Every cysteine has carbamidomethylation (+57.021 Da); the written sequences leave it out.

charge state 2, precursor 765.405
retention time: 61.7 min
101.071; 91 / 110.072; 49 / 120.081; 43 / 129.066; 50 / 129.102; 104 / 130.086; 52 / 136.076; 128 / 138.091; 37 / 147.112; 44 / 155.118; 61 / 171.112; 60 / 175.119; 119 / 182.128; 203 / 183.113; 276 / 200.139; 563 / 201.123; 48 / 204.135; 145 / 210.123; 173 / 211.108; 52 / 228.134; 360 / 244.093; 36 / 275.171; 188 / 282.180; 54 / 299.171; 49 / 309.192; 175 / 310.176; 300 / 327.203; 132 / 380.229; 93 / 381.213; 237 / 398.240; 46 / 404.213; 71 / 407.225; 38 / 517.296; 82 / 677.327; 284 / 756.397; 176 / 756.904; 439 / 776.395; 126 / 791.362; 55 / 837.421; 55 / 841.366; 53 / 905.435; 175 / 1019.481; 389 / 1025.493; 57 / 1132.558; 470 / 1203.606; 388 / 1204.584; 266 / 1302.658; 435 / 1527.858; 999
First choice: QVVALNEVCLEAGK [99%]
Mods: only the fixed ones; Formula: C65H112N18O22S; Calculated monoisotopic mass: 1528.7919 Da; Intensity explained: 65%; Backbone bonds with an ion: 12 of 13; Source protein: Laminin subunit beta-1 (LanB1, P11046); Species: Drosophila melanogaster; Measured neutral mass: 1528.795 Da
Fragment annotation:
  147.112 y(1)
  204.135 y(2)
  275.171 y(3)
  404.213 y(4)
  517.296 y(5)
  677.327 y(6)
  776.395 y(7)
  905.435 y(8)
  1019.481 y(9)
  1132.558 y(10)
  1203.606 y(11)
  1302.658 y(12)
  228.134 b(2)
  327.203 b(3)
  398.240 b(4)
  129.102 y(1)-H2O
  130.086 y(1)-NH3
  210.123 b(2)-H2O
  211.108 b(2)-NH3
  309.192 b(3)-H2O
  310.176 b(3)-NH3
  380.229 b(4)-H2O
  381.213 b(4)-NH3
  101.071 a(1)
  200.139 a(2)
  756.397 parent-H2O^2
  129.066 internal AG
  171.112 internal VA
  244.093 internal NE
  299.171 internal ALN

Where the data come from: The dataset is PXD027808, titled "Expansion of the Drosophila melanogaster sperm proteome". The analysed material came from Drosophila melanogaster. Proteolysis: trypsin. Instrument of acquisition: Q Exactive.